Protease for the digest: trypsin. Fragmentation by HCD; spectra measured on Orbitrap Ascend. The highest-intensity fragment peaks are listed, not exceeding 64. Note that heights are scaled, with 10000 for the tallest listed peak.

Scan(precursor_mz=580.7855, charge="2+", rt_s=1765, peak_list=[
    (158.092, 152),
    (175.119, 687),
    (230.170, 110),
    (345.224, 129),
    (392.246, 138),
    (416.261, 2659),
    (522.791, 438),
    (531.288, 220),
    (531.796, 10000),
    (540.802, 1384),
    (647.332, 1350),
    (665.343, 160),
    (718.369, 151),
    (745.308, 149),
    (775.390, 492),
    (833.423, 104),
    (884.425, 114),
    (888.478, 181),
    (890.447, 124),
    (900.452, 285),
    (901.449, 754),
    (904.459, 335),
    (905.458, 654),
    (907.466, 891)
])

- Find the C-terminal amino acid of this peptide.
  Arginine (R)

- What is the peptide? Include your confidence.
  (tmtpro)-SAS(ph)DAGIR
Conf.: 0.95
Next best: (tmtpro)-S(ph)ASDAGIR, 0.05

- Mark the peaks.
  {"531.796": "precursor-H3PO4(2+)", "416.261": "y4", "647.332": "b4-H3PO4", "175.119": "y1", "775.390": "b6-H3PO4", "531.288": "y5", "888.478": "b7-H3PO4", "158.092": "y1-NH3", "718.369": "b5-H3PO4", "745.308": "b4", "392.246": "b1", "345.224": "y3"}